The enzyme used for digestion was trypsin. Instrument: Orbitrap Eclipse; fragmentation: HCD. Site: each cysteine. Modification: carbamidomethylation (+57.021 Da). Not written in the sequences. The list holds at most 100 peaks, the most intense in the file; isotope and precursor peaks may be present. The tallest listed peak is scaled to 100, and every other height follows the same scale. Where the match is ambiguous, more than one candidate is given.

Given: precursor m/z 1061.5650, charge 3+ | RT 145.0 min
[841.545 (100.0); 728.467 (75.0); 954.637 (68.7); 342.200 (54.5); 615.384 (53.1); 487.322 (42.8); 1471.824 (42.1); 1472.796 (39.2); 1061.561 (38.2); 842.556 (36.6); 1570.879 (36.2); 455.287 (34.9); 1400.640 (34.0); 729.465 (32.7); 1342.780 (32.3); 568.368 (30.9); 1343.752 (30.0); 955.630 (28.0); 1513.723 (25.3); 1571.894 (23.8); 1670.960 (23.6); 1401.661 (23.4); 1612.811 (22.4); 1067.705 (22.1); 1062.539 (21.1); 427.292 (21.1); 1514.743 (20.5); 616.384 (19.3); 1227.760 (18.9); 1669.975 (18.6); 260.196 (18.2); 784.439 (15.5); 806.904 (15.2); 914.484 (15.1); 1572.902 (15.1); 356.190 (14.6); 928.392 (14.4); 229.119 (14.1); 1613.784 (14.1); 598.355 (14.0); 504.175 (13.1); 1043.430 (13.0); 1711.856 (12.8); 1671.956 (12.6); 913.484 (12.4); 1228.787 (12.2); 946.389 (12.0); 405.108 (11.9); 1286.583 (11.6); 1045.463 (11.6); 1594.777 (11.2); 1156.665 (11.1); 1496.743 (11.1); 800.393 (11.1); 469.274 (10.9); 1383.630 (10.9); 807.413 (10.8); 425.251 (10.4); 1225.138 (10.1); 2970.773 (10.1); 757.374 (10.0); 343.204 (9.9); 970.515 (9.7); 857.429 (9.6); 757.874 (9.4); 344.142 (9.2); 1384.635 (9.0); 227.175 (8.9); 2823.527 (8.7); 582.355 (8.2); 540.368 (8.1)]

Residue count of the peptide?
29 amino acid residues.

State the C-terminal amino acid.
K, that is, lysine.

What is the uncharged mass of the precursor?
Taking the proton mass 1.00728 off the m/z and then multiplying by 3 gives 3181.673 Da.

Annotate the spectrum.
y2 +LK 260.196 | y4 +NL 487.322 | y5 +Q 615.384 | y6 +L 728.467 | y7 +L 841.545 | y8 +I 954.637 | y9 +L 1067.705 | y10 +C 1227.760 | y11 +D 1342.780 | y12 +E 1471.824 | y13 +V 1570.879 | y14 +V 1669.975 | b2 +LL 227.175 | b3 +D 342.200 | b4 +I 455.287 | b5 +I 568.368 | b7 +TD 784.439 | b8 +E 913.484 | b9 +G 970.515 | b12 +NSD 1286.583 | b14 +GG 1400.640 | b15 +I 1513.723 | b16 +V 1612.811 | b17 +V 1711.856 | y5-NH3 598.355 | y26-H2O 2823.527 | b14-NH3 1383.630 | b16-H2O 1594.777 | a4 427.292 | precursor+++ 1061.561 | internal LD 229.119 | internal VED 344.142 | internal LQN 356.190 | internal EDC 405.108 | internal LLQN 469.274 | internal VEDC 504.175 | b3 isotope 343.204 | y5 isotope 616.384 | y6 isotope 729.465 | y7 isotope 842.556 | b14-NH3 isotope 1384.635 | y13 isotope 1571.894 | y13 2nd isotope 1572.902

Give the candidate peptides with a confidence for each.
LLDIITDEGNSDGGIVVEDCLILLQNLLK
Estimated probability: 99%
Close rivals: none

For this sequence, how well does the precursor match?
The computed m/z is 1061.5670; the error is therefore -1.9 ppm.

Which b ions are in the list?
b2, b3, b4, b5, b7, b8, b9, b12, b14, b15, b16 and b17.

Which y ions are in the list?
y2, y4, y5, y6, y7, y8, y9, y10, y11, y12, y13 and y14.